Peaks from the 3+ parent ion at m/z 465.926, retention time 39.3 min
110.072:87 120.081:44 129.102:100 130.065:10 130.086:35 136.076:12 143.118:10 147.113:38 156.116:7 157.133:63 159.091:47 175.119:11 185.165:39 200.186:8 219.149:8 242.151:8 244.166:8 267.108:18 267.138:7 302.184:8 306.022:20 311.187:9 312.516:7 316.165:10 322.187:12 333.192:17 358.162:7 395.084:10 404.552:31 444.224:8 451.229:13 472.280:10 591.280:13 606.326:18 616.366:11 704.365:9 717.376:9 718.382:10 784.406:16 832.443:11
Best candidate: ALHELKLEEWK
Estimated confidence: 0.99
Modifications: none; Formula: C65H102N16O18; Matched intensity: 65%; Backbone bonds with an ion: 8 of 10; Protein: Complex I assembly factor TIMMDC1, mitochondrial (TIMMDC1, Q9NPL8); Protein positions: 227-237; Species: Homo sapiens; Measured neutral mass: 1394.756 Da; Order not fixed by the main ion series: A1-L2
Peak identities: 129.102 [y1-H2O+] | 110.072 [immonium H] | 157.133 [a2+] | 159.091 [immonium W] | 147.113 [y1+] | 130.086 [y1-NH3+] | 404.552 [y9+++] | 606.326 [y9++] | 267.108 [internal HE] | 333.192 [y2+] | 451.229 [b4+] | 591.280 [y4+] | 322.187 [b3+] | 832.443 [y6+] | 316.165 [y2-NH3+] | 704.365 [y5+] | 444.224 [y3-H2O+]

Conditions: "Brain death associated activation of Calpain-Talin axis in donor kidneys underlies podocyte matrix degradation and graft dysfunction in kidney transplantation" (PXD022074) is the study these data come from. This one is from Homo sapiens. Experimental condition: run type: fraction series; material: kidney cortex biopsy, pooled; fraction: gel slice 17. Proteolysis: trypsin. Analysis was carried out on Q Exactive HF.